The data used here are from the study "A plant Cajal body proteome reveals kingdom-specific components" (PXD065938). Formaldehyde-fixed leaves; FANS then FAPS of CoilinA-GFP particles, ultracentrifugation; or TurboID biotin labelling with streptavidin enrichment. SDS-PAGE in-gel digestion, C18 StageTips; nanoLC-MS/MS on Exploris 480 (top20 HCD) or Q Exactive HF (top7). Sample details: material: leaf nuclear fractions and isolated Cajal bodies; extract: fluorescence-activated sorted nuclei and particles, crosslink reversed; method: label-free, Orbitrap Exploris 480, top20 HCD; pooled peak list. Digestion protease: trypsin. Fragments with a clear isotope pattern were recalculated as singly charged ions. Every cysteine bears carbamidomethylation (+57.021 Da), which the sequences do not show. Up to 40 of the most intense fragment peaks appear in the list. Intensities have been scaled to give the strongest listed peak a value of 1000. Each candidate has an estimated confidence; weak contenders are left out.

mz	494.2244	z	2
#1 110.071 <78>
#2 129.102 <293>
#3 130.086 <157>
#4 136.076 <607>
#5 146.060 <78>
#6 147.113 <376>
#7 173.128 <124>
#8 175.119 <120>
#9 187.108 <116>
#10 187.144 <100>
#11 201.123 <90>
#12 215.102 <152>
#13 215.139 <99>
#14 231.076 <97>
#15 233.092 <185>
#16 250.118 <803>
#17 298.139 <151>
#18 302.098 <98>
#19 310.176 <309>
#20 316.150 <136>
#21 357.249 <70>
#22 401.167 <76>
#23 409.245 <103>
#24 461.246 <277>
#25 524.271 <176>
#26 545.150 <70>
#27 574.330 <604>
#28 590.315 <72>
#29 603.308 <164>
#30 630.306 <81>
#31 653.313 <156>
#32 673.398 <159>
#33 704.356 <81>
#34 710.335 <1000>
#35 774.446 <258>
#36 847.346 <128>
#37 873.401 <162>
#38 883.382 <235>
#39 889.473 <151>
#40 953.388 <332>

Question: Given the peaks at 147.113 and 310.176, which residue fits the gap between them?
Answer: Measured gap 163.063 versus residue mass 163.063: a match to tyrosine (Y).

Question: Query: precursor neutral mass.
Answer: The value is 986.434 Da, the product of (m/z − 1.00728) and 2.

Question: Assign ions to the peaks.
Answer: 147.113 -> y1, 310.176 -> y2, 409.245 -> y3, 524.271 -> y4, 653.313 -> y5, 710.335 -> y6, 873.401 -> y7, 129.102 -> y1-18, 130.086 -> y1-17, 250.118 -> a2, 187.108 -> internal DV-28, 215.102 -> internal DV, 302.098 -> internal GED, 401.167 -> internal GEDV, 136.076 -> immonium Y

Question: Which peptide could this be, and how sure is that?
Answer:
1. NYGEDVYK (prob. 0.99)

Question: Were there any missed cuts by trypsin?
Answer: Count: 0.

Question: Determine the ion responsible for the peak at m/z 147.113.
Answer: The peak at m/z 147.113 is y1: the last residue (K), charge 1+.

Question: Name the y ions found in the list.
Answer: y1, y2, y3, y4, y5, y6 and y7.

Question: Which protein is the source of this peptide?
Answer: Golgin candidate 4 (LOC104245224, A0A1U7YJV3, Nicotiana sylvestris), residues 583 to 590.